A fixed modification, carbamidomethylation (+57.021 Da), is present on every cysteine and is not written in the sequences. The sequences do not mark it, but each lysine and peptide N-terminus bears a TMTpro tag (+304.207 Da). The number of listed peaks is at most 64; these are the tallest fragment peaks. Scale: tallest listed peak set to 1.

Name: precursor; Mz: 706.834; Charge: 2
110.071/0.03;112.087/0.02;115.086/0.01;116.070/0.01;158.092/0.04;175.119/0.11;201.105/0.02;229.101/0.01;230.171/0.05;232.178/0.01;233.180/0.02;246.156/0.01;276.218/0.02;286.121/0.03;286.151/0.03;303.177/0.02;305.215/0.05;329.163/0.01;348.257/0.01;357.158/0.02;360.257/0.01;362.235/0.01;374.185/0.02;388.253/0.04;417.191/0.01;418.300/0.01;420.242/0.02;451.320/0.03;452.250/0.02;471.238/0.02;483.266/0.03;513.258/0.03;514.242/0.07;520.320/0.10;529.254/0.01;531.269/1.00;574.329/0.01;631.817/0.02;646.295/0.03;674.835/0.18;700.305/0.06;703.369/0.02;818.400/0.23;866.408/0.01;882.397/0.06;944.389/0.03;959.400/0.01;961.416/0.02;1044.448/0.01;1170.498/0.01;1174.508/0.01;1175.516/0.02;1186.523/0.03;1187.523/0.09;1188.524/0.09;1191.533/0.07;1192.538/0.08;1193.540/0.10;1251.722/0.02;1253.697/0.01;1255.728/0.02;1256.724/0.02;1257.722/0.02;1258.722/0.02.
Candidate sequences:
#1 M[Oxidation]WEDPMGAR, secure, 99%
PTMs: oxidation on M1
Molecular formula: C54[13C]7H94N14[15N]2O18S2
Calculated monoisotopic mass: 1411.6549 Da
Share of listed intensity explained: 63%
Cleavages seen: 6 of 8
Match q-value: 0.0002
From protein: A-kinase anchor protein 8-like (AKAP8L, Q9ULX6)
Taxon: Homo sapiens
Order not shown by the fragments: W2-E3, P5-M6
Fragment ions:
112.087  imm R-17
158.092  y1-17
175.119  y1
201.105  internal PM-28
229.101  internal PM
246.156  y2
286.121  internal PMG
286.151  y3-17
303.177  y3
305.215  intact tag
357.158  internal PMGA
417.191  y4-17
452.250  b1
514.242  y5-17
531.269  y5
574.329  b2-64
646.295  y6
674.835  precursor-64(2+)
703.369  b3-64
818.400  b4-64
882.397  b4
944.389  y8-17
961.416  y8

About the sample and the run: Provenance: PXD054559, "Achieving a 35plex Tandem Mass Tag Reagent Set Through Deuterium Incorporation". The sample was sourced from Homo sapiens. Conditions of this sample: material: cells. Proteolysis was carried out with trypsin. Ion dissociation was performed by HCD.